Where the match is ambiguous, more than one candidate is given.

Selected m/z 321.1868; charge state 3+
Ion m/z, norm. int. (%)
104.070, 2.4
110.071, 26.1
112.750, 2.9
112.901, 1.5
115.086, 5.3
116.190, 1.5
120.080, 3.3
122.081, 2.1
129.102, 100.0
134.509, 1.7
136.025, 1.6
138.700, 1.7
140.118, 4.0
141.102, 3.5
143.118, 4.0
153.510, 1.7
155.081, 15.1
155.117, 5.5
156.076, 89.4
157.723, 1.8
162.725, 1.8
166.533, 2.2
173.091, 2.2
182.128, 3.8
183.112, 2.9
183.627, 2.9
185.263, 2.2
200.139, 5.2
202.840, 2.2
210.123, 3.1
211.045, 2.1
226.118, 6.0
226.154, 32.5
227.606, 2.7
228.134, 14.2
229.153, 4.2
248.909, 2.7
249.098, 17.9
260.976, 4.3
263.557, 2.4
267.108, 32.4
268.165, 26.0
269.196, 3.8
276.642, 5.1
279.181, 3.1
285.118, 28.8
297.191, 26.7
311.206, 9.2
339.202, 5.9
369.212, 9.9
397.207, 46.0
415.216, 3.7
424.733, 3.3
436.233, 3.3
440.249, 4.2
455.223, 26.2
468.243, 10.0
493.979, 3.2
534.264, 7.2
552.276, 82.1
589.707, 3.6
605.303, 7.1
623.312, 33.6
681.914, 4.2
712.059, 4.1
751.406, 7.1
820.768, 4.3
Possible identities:
- LPKAPGLEH (secure)
Mods: none
Calculated monoisotopic mass: 960.5393 Da
Backbone bonds with an ion: 7 of 8
From protein: Class E basic helix-loop-helix protein 40 (BHLHE40, O14503)
Order not shown by the fragments: G6-L7
Peaks accounted for:
ion	m/z
y1	156.08
y2	285.12
y4	455.22
y5	552.28
y5(2+)	276.64
y6	623.31
y7	751.41
y8(2+)	424.73
y2-H2O	267.11
y5-H2O	534.26
y6-H2O	605.30
int PG	155.08
int KA	200.14
int APG	226.12
int PK	226.15
int PGL	268.17
int PKA	297.19
int APGL	339.20
int PGLE	397.21
imm(H)	110.07

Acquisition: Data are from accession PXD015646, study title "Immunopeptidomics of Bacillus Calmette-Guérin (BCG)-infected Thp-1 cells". Sample conditions: organism: Homo sapiens infected with Mycobacterium bovis BCG; strain: THP-1; material: macrophage-like cells (PMA-differentiated); treatment: infection with BCG-GFP; extract: HLA class I-bound peptides (W6/32 immunoprecipitation); fraction: pooled even HPLC fractions. Undigested sample; no protease applied. For these measurements the instrument was Orbitrap Fusion Lumos.